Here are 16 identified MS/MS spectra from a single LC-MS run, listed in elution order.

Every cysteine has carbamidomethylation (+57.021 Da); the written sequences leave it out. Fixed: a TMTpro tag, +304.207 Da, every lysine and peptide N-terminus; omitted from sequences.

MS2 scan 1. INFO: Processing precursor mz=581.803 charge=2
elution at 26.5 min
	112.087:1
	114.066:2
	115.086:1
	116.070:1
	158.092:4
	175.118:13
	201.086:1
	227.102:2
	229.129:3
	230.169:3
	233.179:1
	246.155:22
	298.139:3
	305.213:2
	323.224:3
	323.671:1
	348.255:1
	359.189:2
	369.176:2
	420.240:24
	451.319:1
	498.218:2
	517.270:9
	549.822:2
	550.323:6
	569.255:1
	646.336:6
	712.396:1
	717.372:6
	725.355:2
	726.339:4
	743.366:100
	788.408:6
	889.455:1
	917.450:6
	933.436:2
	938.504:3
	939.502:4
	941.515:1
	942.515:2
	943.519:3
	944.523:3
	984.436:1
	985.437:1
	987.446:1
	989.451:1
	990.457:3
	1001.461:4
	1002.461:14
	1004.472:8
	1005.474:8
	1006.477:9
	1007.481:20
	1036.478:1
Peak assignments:
175.118	y1 +R
246.155	y2 +A
517.270	y5 +AAE
743.366	y7 +PE
420.240	b1 +D
646.336	b3 +PE
717.372	b4 +A
788.408	b5 +A
917.450	b6 +E
158.092	y1-NH3
229.129	y2-NH3
725.355	y7-H2O
726.339	y7-NH3
889.455	a6
201.086	internal EA
227.102	internal PE
298.139	internal PEA
369.176	internal PEAA
498.218	internal PEAAE
569.255	internal PEAAEA
112.087	imm(R-NH3)
305.213	cleaved tag
Match: DPEAAEAR, probability 0.99
Backbone bonds with an ion: 6 of 7
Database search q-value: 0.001
From protein: Versican core protein (VCAN, P13611)

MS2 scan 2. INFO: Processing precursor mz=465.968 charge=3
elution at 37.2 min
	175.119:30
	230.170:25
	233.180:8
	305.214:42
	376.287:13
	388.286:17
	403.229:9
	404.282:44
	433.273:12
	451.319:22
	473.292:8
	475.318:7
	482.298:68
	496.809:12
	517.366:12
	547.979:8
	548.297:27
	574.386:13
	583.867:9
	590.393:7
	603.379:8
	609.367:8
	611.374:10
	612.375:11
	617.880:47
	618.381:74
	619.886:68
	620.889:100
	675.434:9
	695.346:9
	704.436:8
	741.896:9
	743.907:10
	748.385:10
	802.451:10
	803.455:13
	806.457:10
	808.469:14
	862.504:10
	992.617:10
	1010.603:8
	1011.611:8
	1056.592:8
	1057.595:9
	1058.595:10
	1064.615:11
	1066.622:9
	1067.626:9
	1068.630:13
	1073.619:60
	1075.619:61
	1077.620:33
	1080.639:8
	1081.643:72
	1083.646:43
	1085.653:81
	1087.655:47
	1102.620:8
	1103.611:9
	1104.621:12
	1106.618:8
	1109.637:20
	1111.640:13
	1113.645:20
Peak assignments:
451.319	y1 +K
992.617	y6
496.809	y6 2+
404.282	b1 +V
517.366	b2 +I
574.386	b3 +G
675.434	b4 +T
473.292	b6 2+ +NR
590.393	y2-NH3
704.436	y3-NH3
862.504	y5-NH3
376.287	a1
305.214	cleaved tag
Match: VIGTNRK, probability 0.90
Backbone bonds with an ion: 5 of 6
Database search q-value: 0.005
From protein: Transforming growth factor-beta-induced protein ig-h3 (TGFBI, Q15582)

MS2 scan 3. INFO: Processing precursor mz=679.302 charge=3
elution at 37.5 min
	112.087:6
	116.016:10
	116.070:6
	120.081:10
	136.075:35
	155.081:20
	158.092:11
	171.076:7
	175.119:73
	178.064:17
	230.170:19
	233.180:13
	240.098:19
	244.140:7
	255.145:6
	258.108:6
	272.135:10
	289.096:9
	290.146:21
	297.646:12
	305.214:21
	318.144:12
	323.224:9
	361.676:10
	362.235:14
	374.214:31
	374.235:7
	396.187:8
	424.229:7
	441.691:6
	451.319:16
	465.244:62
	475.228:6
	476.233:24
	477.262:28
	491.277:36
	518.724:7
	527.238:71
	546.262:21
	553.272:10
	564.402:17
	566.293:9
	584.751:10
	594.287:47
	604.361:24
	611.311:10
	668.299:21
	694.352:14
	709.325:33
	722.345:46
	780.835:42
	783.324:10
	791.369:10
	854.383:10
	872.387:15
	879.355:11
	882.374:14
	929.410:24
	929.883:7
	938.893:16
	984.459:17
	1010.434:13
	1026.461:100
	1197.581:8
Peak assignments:
175.119	y1 +R
374.214	y3 +AQ
546.262	y5 +GD
709.325	y6 +Y
872.387	y7 +Y
929.410	y8 +G
1026.461	y9 +P
465.244	b1 +C
594.287	b2 +E
722.345	b3 +Q
882.374	b4 +C
1010.434	b5 +Q
158.092	y1-NH3
854.383	y7-H2O
566.293	a2
694.352	a3
155.081	internal PG
240.098	internal EQ-H2O
258.108	internal EQ
289.096	internal QC
318.144	internal PGY
112.087	imm(R-NH3)
136.075	imm(Y)
305.214	cleaved tag
Match: CEQCQPGYYGDAQR, probability 0.99
Backbone bonds with an ion: 11 of 13
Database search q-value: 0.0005
From protein: Basement membrane-specific heparan sulfate proteoglycan core protein (HSPG2, P98160)

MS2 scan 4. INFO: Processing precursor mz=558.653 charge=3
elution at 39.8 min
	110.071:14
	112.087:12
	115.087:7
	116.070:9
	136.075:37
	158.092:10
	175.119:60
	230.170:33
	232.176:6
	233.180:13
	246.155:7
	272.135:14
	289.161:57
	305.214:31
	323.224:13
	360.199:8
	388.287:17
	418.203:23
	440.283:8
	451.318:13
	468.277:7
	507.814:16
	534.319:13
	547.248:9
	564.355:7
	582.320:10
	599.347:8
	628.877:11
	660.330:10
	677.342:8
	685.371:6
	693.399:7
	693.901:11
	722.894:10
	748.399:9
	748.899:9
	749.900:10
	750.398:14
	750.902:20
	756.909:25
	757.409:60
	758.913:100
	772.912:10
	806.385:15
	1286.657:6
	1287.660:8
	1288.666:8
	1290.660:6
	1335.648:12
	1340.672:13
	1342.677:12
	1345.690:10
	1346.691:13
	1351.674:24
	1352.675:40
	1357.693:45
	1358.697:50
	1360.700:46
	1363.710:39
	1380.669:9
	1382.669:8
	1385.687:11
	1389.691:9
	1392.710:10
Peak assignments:
175.119	y1 +R
289.161	y2 +N
418.203	y3 +E
547.248	y4 +E
660.330	y5 +I
468.277	b1 +Y
582.320	b2 +N
507.814	b3 2+ +K
564.355	b4 2+ +I
628.877	b5 2+ +E
693.399	b6 2+ +E
158.092	y1-NH3
272.135	y2-NH3
440.283	a1
112.087	imm(R-NH3)
136.075	imm(Y)
305.214	cleaved tag
693.901	b6 2+ isotope
Match: YNKIEENR, probability 0.99
Backbone bonds with an ion: 7 of 7
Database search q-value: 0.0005
From protein: Extracellular matrix protein 2 (ECM2, O94769)

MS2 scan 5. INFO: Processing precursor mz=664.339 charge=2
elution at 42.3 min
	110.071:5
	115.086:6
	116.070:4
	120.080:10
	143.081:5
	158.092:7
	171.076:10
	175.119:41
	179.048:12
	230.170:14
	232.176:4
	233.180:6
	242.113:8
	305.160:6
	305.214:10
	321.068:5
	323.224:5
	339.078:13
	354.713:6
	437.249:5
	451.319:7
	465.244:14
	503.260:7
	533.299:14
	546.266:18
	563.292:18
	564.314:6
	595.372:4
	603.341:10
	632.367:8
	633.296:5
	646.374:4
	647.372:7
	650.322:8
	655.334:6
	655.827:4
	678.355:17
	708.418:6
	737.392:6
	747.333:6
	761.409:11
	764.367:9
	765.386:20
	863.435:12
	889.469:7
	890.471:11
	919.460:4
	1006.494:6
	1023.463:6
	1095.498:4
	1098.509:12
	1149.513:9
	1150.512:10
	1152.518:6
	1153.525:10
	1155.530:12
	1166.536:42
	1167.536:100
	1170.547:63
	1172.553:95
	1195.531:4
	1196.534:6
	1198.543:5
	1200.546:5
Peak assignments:
175.119	y1 +R
563.292	y5
650.322	y6 +S
764.367	y7 +N
863.435	y8 +V
465.244	b1 +C
564.314	b2 +V
678.355	b3 +N
765.386	b4 +S
919.460	b6 +PG
1006.494	b7 +S
158.092	y1-NH3
305.160	y2-NH3
546.266	y5-NH3
633.296	y6-NH3
747.333	y7-NH3
437.249	a1
737.392	a4
655.334	precursor-H2O 2+
655.827	precursor-NH3 2+
242.113	internal SPG
120.080	imm(F)
305.214	cleaved tag
Match: CVNSPGSFR, probability 0.99
Backbone bonds with an ion: 7 of 8
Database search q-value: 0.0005
From protein: Fibulin-1 (FBLN1, P23142)

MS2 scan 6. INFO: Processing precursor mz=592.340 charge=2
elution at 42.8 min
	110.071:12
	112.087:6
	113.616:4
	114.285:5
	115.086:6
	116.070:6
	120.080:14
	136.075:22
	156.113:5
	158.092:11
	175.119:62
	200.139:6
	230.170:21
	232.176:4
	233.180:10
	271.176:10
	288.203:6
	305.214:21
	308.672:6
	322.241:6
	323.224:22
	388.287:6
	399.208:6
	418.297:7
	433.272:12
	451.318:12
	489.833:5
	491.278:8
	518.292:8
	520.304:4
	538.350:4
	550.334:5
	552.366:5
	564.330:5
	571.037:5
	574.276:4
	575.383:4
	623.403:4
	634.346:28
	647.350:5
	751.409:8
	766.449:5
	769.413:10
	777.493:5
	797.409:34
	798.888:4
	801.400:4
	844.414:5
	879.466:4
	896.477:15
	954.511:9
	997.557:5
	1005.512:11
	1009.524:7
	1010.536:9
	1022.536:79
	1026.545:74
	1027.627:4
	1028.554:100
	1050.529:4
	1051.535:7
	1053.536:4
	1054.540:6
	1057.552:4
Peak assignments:
175.119	y1 +R
288.203	y2 +L
550.334	y4 +YV
751.409	y6 +SN
433.272	b1 +Q
520.304	b2 +S
634.346	b3 +N
797.409	b4 +Y
896.477	b5 +V
158.092	y1-NH3
271.176	y2-NH3
647.350	y5-NH3
769.413	a4
112.087	imm(R-NH3)
136.075	imm(Y)
305.214	cleaved tag
Match: QSNYVLR, probability 0.99
Backbone bonds with an ion: 6 of 6
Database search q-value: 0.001
From protein: Angiopoietin-related protein 3 (ANGPTL3, Q9Y5C1)

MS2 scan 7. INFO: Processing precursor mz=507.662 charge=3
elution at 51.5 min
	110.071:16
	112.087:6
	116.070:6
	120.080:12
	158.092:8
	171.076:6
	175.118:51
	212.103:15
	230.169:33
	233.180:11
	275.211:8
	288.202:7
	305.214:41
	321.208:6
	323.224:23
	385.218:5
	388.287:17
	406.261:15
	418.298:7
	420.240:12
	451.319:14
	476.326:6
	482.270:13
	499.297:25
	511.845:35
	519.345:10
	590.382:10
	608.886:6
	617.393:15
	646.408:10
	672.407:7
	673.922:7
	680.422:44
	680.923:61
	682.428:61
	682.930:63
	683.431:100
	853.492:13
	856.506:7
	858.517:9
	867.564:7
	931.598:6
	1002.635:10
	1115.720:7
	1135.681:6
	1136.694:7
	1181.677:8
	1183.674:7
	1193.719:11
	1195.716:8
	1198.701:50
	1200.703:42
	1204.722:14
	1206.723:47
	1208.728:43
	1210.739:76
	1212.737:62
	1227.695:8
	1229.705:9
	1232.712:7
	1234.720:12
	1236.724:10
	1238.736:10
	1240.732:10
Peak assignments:
175.118	y1 +R
288.202	y2 +I
499.297	y4 +PN
931.598	y5 +K
1002.635	y6 +A
1115.720	y7 +L
406.261	b1 +T
519.345	b2 +L
590.382	b3 +A
511.845	b4 2+ +K
617.393	b6 2+ +PN
158.092	y1-NH3
385.218	y3-NH3
482.270	y4-NH3
112.087	imm(R-NH3)
305.214	cleaved tag
Match: TLAKPNIR, probability 0.99
Backbone bonds with an ion: 6 of 7
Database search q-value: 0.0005
From protein: Trifunctional enzyme subunit beta, mitochondrial (HADHB, P55084)

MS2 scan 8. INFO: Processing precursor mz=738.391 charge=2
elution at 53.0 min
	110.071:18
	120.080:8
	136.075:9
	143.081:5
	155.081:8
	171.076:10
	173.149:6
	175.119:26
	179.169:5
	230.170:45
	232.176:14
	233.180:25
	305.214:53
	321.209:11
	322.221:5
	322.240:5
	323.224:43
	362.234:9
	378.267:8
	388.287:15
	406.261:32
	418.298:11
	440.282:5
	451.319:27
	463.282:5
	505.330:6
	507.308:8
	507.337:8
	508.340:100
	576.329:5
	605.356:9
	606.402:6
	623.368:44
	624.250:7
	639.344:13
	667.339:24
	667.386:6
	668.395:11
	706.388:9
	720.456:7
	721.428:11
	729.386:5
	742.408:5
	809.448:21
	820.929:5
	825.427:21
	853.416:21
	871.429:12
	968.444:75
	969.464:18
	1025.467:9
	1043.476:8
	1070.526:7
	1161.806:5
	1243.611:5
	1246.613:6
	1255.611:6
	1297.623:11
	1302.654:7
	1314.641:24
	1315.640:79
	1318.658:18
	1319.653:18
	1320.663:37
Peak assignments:
451.319	y1 +K
508.340	y2 +G
623.368	y3 +D
809.448	y4 +W
1070.526	y6 +TC
406.261	b1 +T
507.308	b2 +T
667.339	b3 +C
853.416	b4 +W
968.444	b5 +D
1025.467	b6 +G
605.356	y3-H2O
378.267	a1
639.344	a3
825.427	a4
729.386	precursor-H2O 2+
305.214	cleaved tag
Match: TTCWDGK, probability 0.99
Backbone bonds with an ion: 6 of 6
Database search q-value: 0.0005

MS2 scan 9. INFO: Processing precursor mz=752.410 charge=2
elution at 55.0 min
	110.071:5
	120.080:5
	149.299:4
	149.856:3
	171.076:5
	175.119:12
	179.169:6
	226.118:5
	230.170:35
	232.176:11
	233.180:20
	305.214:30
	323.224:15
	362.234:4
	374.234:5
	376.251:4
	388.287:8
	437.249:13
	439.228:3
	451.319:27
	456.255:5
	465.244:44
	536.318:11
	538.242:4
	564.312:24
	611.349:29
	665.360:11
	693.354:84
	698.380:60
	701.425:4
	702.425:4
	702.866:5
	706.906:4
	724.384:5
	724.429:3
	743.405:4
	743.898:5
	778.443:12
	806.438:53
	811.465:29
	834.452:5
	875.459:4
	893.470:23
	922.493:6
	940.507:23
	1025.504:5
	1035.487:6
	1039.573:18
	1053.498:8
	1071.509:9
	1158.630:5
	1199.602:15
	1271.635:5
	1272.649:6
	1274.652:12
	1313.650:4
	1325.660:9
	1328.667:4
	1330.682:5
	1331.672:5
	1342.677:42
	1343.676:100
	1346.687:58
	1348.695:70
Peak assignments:
451.319	y1 +K
611.349	y2 +C
698.380	y3 +S
811.465	y4 +I
940.507	y5 +E
1039.573	y6 +V
465.244	b1 +C
564.312	b2 +V
693.354	b3 +E
806.438	b4 +I
893.470	b5 +S
1053.498	b6 +C
922.493	y5-H2O
875.459	b5-H2O
1035.487	b6-H2O
437.249	a1
536.318	a2
665.360	a3
778.443	a4
1025.504	a6
743.405	precursor-H2O 2+
743.898	precursor-NH3 2+
305.214	cleaved tag
Match: CVEISCK, probability 0.99
Backbone bonds with an ion: 6 of 6
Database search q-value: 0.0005
From protein: Complement factor H (CFH, P08603)

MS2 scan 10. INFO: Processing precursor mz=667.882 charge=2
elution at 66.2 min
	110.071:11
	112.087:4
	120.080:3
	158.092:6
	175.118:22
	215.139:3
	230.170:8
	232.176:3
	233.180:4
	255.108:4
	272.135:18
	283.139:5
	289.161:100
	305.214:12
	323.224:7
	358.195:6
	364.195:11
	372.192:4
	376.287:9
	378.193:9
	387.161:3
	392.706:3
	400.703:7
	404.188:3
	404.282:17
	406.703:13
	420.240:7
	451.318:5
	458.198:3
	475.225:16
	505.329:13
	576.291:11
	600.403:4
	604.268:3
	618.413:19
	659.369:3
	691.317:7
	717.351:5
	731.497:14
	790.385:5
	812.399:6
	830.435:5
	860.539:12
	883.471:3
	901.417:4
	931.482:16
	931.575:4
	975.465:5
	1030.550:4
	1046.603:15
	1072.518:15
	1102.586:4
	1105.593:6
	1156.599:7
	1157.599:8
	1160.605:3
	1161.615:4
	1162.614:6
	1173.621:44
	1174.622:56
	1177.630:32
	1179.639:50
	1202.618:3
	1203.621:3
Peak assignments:
175.118	y1 +R
289.161	y2 +N
404.188	y3 +D
475.225	y4 +A
604.268	y5 +E
717.351	y6 +L
830.435	y7 +I
931.482	y8 +T
404.282	b1 +V
505.329	b2 +T
618.413	b3 +I
731.497	b4 +L
860.539	b5 +E
931.575	b6 +A
1046.603	b7 +D
158.092	y1-NH3
272.135	y2-NH3
387.161	y3-NH3
458.198	y4-NH3
600.403	b3-H2O
376.287	a1
659.369	precursor-NH3 2+
215.139	internal TI
112.087	imm(R-NH3)
305.214	cleaved tag
Match: VTILEADNR, probability 0.99
Backbone bonds with an ion: 8 of 8
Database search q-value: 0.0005
From protein: L-amino-acid oxidase (IL4I1, Q96RQ9)

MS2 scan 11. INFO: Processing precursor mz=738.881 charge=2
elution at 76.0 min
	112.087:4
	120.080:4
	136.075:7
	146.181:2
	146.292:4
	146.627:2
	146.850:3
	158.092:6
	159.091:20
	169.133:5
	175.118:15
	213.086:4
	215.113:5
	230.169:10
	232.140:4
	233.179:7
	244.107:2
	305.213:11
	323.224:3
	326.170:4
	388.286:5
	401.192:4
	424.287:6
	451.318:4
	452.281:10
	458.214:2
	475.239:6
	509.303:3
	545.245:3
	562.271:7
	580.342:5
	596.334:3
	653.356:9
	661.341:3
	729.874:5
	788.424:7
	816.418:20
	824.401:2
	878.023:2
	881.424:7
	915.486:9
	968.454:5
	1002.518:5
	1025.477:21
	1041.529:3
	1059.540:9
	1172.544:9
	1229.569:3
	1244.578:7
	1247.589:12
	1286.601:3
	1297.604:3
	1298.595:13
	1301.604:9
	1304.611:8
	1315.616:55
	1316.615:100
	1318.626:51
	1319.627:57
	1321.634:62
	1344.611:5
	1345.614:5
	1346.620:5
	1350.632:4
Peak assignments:
175.118	y1 +R
232.140	y2 +G
475.239	y4 +GW
562.271	y5 +S
661.341	y6 +V
824.401	y7 +Y
881.424	y8 +G
968.454	y9 +S
1025.477	y10 +G
452.281	b1 +F
509.303	b2 +G
596.334	b3 +S
653.356	b4 +G
816.418	b5 +Y
915.486	b6 +V
1002.518	b7 +S
1059.540	b8 +G
158.092	y1-NH3
215.113	y2-NH3
401.192	y3-NH3
458.214	y4-NH3
545.245	y5-NH3
1041.529	b8-H2O
424.287	a1
788.424	a5
729.874	precursor-H2O 2+
112.087	imm(R-NH3)
120.080	imm(F)
136.075	imm(Y)
159.091	imm(W)
305.213	cleaved tag
Match: FGSGYVSGWGR, probability 0.99
Backbone bonds with an ion: 10 of 10
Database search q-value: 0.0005
From protein: Coagulation factor IX (F9, P00740)

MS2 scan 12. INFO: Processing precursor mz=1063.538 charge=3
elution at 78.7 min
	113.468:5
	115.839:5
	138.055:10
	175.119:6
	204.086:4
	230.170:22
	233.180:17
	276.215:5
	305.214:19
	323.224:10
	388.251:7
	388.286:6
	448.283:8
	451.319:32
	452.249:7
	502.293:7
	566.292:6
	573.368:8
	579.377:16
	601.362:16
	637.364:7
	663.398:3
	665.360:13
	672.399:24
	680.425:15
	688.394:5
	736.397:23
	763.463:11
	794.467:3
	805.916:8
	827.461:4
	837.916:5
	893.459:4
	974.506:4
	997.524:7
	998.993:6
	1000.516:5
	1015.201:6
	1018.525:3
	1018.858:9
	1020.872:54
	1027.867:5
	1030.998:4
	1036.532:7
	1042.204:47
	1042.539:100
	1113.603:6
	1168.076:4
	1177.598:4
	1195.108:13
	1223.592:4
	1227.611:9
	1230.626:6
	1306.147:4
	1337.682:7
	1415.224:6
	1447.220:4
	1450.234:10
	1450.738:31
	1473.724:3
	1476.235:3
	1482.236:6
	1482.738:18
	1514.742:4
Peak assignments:
451.319	y1 +K
579.377	y2 +Q
680.425	y3 +T
827.461	y4 +M[Oxidation]
893.459	y12 2+
452.249	b1 +M[Oxidation]
566.292	b2 +N
665.360	b3 +V
736.397	b4 +A
1177.598	b8
837.916	b12 2+
1030.998	b15 2+ +WAE
663.398	y3-NH3
763.463	y4-CH4SO
502.293	b2-CH4SO
601.362	b3-CH4SO
672.399	b4-CH4SO
1000.516	b7-CH4SO
1113.603	b8-CH4SO
637.364	a3
1042.204	precursor-CH4SO 3+
305.214	cleaved tag
1042.539	precursor-CH4SO 3+ isotope
Match: M[Oxidation]NVAPACLPERDWAESTLM[Oxidation]TQK, probability 0.99
Backbone bonds with an ion: 12 of 21
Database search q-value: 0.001
From protein: Coagulation factor X (F10, P00742)

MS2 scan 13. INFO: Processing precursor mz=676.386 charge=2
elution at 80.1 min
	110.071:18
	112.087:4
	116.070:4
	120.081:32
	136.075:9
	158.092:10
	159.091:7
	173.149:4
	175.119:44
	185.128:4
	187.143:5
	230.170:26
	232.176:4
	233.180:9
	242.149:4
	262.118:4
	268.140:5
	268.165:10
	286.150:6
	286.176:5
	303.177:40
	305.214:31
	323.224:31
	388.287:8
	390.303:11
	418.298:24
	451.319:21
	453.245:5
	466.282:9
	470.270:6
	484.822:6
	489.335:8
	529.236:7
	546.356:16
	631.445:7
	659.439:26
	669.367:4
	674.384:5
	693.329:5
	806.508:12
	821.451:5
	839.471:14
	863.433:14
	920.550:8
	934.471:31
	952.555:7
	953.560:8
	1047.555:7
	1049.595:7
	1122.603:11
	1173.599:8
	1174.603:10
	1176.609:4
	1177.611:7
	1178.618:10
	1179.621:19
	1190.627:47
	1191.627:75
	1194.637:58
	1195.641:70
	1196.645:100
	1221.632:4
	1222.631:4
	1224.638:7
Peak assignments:
175.119	y1 +R
303.177	y2 +Q
693.329	y5 +FNE
863.433	y7 +GL
934.471	y8 +A
418.298	b1 +L
489.335	b2 +A
546.356	b3 +G
659.439	b4 +L
806.508	b5 +F
920.550	b6 +N
1049.595	b7 +E
158.092	y1-NH3
286.150	y2-NH3
529.236	y4-NH3
390.303	a1
631.445	a4
242.149	internal AGL
112.087	imm(R-NH3)
120.081	imm(F)
305.214	cleaved tag
Match: LAGLFNEQR, probability 0.99
Backbone bonds with an ion: 8 of 8
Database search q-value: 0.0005
From protein: Hypoxia up-regulated protein 1 (HYOU1, Q9Y4L1)

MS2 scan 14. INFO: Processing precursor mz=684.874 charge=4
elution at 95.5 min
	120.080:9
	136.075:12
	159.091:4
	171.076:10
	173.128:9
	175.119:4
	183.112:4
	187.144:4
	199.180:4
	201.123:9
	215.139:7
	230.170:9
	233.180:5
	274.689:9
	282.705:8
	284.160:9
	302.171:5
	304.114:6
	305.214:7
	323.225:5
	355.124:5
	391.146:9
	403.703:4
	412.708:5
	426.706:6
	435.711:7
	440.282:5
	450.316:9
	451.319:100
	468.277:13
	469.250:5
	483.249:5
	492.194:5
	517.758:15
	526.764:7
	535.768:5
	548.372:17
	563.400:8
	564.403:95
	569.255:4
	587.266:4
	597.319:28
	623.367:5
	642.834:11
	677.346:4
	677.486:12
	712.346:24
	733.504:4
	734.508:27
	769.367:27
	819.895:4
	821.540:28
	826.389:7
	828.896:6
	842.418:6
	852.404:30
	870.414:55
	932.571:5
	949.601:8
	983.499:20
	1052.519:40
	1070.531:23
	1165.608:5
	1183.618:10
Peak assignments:
451.319	y1 +K
564.403	y2 +I
282.705	y2 2+
677.486	y3 +I
734.508	y4 +G
821.540	y5 +S
949.601	y6 +Q
468.277	b1 +Y
597.319	b2 +E
712.346	b3 +D
769.367	b4 +G
870.414	b5 +T
983.499	b6 +L
1070.531	b7 +S
1183.618	b8 +L
932.571	y6-NH3
852.404	b5-H2O
1052.519	b7-H2O
1165.608	b8-H2O
440.282	a1
842.418	a5
173.128	internal LS-CO
183.112	internal LS-H2O
187.144	internal TL-CO
201.123	internal LS
215.139	internal TL
284.160	internal TLS-H2O
302.171	internal TLS
304.114	internal TSD
391.146	internal STSD
136.075	imm(Y)
305.214	cleaved tag
Match: YEDGTLSLTSTSDLQSGIIK, probability 0.99
Backbone bonds with an ion: 14 of 19
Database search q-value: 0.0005
From protein: Apolipoprotein B-100 (APOB, P04114)

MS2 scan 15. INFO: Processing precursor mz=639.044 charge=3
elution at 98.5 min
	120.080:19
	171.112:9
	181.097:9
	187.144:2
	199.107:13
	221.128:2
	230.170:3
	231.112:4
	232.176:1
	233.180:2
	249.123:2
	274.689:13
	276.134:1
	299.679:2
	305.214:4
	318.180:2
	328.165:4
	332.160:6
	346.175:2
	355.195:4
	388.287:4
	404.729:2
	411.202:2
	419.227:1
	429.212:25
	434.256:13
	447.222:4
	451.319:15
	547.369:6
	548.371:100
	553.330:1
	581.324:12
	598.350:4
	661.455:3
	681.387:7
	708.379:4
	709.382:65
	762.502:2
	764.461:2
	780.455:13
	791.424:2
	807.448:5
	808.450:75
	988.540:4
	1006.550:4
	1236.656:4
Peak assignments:
451.319	y1 +K
548.371	y2 +P
274.689	y2 2+
661.455	y3 +I
762.502	y4 +T
434.256	b1 +E
581.324	b2 +F
709.382	b3 +Q
808.450	b4 +V
1006.550	b6 +PT
791.424	b4-NH3
988.540	b6-H2O
1236.656	b8-H2O
553.330	a2
681.387	a3
780.455	a4
171.112	internal PT-CO
181.097	internal PT-H2O
199.107	internal PT
221.128	internal TF-CO
231.112	internal TF-H2O
249.123	internal TF
276.134	internal FQ
328.165	internal PTF-H2O
346.175	internal PTF
447.222	internal PTFT
120.080	imm(F)
305.214	cleaved tag
Match: EFQVPTFTIPK, probability 0.99
Backbone bonds with an ion: 9 of 10
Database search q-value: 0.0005
From protein: Apolipoprotein B-100 (APOB, P04114)

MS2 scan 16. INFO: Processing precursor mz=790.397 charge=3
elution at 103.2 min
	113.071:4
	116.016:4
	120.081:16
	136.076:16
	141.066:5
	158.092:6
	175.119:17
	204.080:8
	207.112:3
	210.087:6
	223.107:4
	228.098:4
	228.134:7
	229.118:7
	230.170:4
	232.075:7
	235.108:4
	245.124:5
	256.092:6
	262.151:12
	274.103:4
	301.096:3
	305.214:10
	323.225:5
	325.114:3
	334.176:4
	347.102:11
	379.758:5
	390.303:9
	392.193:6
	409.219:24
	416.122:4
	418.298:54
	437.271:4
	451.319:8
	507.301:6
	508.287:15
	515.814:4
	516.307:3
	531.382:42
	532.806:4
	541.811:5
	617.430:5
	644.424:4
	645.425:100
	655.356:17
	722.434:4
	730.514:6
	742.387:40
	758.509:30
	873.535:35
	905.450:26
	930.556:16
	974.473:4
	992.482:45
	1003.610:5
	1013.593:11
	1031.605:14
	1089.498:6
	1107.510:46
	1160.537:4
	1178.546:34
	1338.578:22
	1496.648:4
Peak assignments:
175.119	y1 +R
262.151	y2 +S
409.219	y3 +F
508.287	y4 +V
655.356	y5 +F
742.387	y6 +S
905.450	y7 +Y
992.482	y8 +S
1107.510	y9 +D
1178.546	y10 +A
1338.578	y11 +C
1496.648	y13 +GT
418.298	b1 +L
531.382	b2 +L
645.425	b3 +N
758.509	b4 +L
873.535	b5 +D
930.556	b6 +G
1031.605	b7 +T
158.092	y1-NH3
245.124	y2-NH3
392.193	y3-NH3
974.473	y8-H2O
1089.498	y9-H2O
1160.537	y10-H2O
1013.593	b7-H2O
390.303	a1
617.430	a3
730.514	a4
1003.610	a7
204.080	internal CA-CO
207.112	internal SF-CO
228.134	internal LN
229.118	internal LD
232.075	internal CA
235.108	internal SF
256.092	internal DGT-H2O
274.103	internal DGT
334.176	internal SFV
347.102	internal CAD
120.081	imm(F)
136.076	imm(Y)
305.214	cleaved tag
Match: LLNLDGTCADSYSFVFSR, probability 0.99
Backbone bonds with an ion: 17 of 17
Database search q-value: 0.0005
From protein: Retinol-binding protein 4 (RBP4, P02753)

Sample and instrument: Species of origin: Homo sapiens. enzyme=trypsin. The mass spectrometer used was Orbitrap Exploris 480, with HCD as the fragmentation method.